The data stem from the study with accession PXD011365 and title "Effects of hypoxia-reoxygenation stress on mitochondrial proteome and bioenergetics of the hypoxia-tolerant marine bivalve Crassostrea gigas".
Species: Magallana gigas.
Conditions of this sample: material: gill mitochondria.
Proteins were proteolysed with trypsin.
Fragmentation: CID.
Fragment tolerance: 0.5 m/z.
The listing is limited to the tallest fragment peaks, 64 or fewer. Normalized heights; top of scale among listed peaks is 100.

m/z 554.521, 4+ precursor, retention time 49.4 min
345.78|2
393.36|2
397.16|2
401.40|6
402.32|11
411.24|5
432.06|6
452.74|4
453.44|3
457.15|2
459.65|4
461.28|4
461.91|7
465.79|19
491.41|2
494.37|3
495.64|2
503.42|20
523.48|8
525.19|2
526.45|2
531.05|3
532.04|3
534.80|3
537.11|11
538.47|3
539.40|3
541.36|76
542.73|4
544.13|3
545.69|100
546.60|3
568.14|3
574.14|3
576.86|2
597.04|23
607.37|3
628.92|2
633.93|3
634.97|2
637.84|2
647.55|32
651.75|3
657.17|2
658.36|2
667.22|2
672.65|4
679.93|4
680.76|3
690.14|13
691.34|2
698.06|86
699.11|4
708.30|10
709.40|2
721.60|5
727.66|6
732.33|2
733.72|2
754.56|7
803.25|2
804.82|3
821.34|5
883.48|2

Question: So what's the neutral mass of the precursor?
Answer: 2214.055 Da; that is (m/z − 1.00728) times 4.

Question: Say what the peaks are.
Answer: {"y12^2+": 698.06, "y11^2+": 647.55, "y10^2+": 597.04, "b9-H2O^2+ or y13^3+": 503.42, "y12^3+ or y8^2+": 465.79, "y14^3+": 537.11, "b6": 708.30, "y9^2+": 523.48, "b7": 821.34, "b5": 607.37, "b6 iso1": 709.40}

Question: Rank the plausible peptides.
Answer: QADYETITTFDEPHVHAIK
Match confidence: 99%

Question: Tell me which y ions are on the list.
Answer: y9, y10, y11, y12 and y14.

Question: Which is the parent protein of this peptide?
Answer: Guanine nucleotide-binding protein subunit alpha (CGI_10011708, K1QAV0), residues 109 to 127.

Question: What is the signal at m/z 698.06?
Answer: Identity of m/z 698.06: y12^2+ - the last 12 residues (TTFDEPHVHAIK), charge 2+.

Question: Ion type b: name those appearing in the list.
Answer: b5, b6 and b7.